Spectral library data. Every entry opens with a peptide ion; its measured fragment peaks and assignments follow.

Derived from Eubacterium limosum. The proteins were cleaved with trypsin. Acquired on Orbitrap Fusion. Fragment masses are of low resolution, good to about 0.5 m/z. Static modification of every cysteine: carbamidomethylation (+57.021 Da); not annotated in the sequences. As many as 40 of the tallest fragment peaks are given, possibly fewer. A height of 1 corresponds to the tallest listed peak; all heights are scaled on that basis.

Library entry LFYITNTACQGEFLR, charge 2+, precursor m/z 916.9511
537.3 -- 0.089 b4+
621.3 -- 0.153 y5+
638.4 -- 0.096 b5+
749.5 -- 0.111 y6+
757.5 -- 0.179
775.5 -- 0.096
786.9 -- 0.188 y13++
836.6 -- 0.091 b7-NH3+
865.3 -- 0.143
867.3 -- 0.113
888.9 -- 0.093
890.5 -- 0.149
906.2 -- 0.088
907.9 -- 0.251 p-H2O++
908.6 -- 0.319
909.5 -- 0.172 y7+
941.9 -- 0.102
942.6 -- 0.099
959.6 -- 0.107
979.4 -- 0.109
980.5 -- 0.226 y8+
981.5 -- 0.140 y8+ isotope
988.3 -- 1.000
989.2 -- 0.157
1017.2 -- 0.083
1038.8 -- 0.414
1039.8 -- 0.098
1065.5 -- 0.096
1074.4 -- 0.141
1081.8 -- 0.165
1108.9 -- 0.124
1117.8 -- 0.098
1168.2 -- 0.264
1195.7 -- 0.151 y10+
1196.6 -- 0.082 y10+ isotope
1265.9 -- 0.137
1296.7 -- 0.217 y11+
1297.8 -- 0.099 y11+ isotope
1398.7 -- 0.149 b12+
1658.9 -- 0.122 b14+
P(correct): 0.99

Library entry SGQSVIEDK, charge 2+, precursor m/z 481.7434
262.1 -- 0.143 y2+
273.2 -- 0.077 b3+
316.4 -- 0.066
344.1 -- 0.071
360.2 -- 0.082 b4+
387.1 -- 0.208
391.2 -- 0.363 y3+
400.8 -- 0.116
409.9 -- 0.450 y7++
422.9 -- 0.099
424.0 -- 0.110
441.3 -- 0.292
442.3 -- 0.154
446.3 -- 0.134
455.2 -- 0.140
459.3 -- 0.280 b5+
460.1 -- 0.185
461.1 -- 0.103
463.0 -- 0.101
463.9 -- 0.336
464.6 -- 0.099
467.2 -- 0.139
471.5 -- 0.142
472.6 -- 1.000 p-H2O++
473.3 -- 0.783
474.0 -- 0.188
475.6 -- 0.219
476.8 -- 0.092
504.2 -- 0.577 y4+
505.4 -- 0.116 y4+ isotope
560.2 -- 0.066
572.3 -- 0.106 b6+
580.1 -- 0.078
603.4 -- 0.227 y5+
604.4 -- 0.092 y5+ isotope
615.9 -- 0.109
683.5 -- 0.065 b7-H2O+
690.4 -- 0.623 y6+
691.3 -- 0.271 y6+ isotope
701.4 -- 0.091 b7+
P(correct): 0.99

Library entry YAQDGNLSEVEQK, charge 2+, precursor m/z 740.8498
275.2 -- 0.098 y2+
363.2 -- 0.085 b3+
386.2 -- 0.289 y3-H2O+
404.3 -- 0.262 y3+
478.3 -- 0.271 b4+
503.4 -- 0.422 y4+
504.3 -- 0.088 y4+ isotope
511.3 -- 0.104
606.7 -- 0.087
614.8 -- 0.466
615.4 -- 0.350
624.0 -- 1.000 y11++
632.4 -- 0.458 y5+
633.3 -- 0.118 y5+ isotope
649.3 -- 0.102 b6+
659.5 -- 0.153 y12++
670.7 -- 0.101
719.4 -- 0.967 y6+
720.4 -- 0.242 y6+ isotope
723.6 -- 0.138
732.1 -- 0.635 p-H2O++
732.9 -- 0.132
745.4 -- 0.130 b7-NH3+
762.4 -- 0.160 b7+
832.5 -- 0.497 y7+
833.5 -- 0.144 y7+ isotope
900.5 -- 0.079
946.5 -- 0.160 y8+
961.4 -- 0.103 b9-NH3+
978.5 -- 0.106 b9+
1003.5 -- 0.650 y9+
1004.5 -- 0.252 y9+ isotope
1060.5 -- 0.167 b10-NH3+
1077.6 -- 0.268 b10+
1078.5 -- 0.084 b10+ isotope
1118.6 -- 0.704 y10+
1119.6 -- 0.249 y10+ isotope
1206.6 -- 0.129 b11+
1246.7 -- 0.091 y11+
1334.7 -- 0.119 b12+
P(correct): 0.99

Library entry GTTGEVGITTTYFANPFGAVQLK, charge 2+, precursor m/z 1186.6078
487.4 -- 0.118 y4+
615.4 -- 0.120 y6+
679.4 -- 0.181
697.5 -- 0.240 b8-H2O+
859.5 -- 1.000 y8+
860.6 -- 0.185 y8+ isotope
954.7 -- 0.102
973.6 -- 0.736 y9+
974.4 -- 0.156 y9+ isotope
982.5 -- 0.187
1044.7 -- 0.517 y10+
1045.7 -- 0.137 y10+ isotope
1113.7 -- 0.180
1133.8 -- 0.116
1137.0 -- 0.124
1142.6 -- 0.126
1144.4 -- 0.143
1145.6 -- 0.219
1160.6 -- 0.246
1163.7 -- 0.341 b12-H2O+
1169.0 -- 0.274
1191.7 -- 0.187 y11+
1254.0 -- 0.371
1255.0 -- 0.170
1310.7 -- 0.136 b13-H2O+
1354.7 -- 0.495 y12+
1355.7 -- 0.230 y12+ isotope
1381.8 -- 0.252 b14-H2O+
1382.7 -- 0.103 b14-H2O+ isotope
1399.7 -- 0.133 b14+
1455.8 -- 0.387 y13+
1513.7 -- 0.353 b15+
1514.6 -- 0.103 b15+ isotope
1556.9 -- 0.340 y14+
1658.0 -- 0.981 y15+
1658.9 -- 0.520 y15+ isotope
1771.9 -- 0.143
1828.0 -- 0.453 y17+
1829.1 -- 0.359 y17+ isotope
1985.1 -- 0.317 b20+
P(correct): 0.99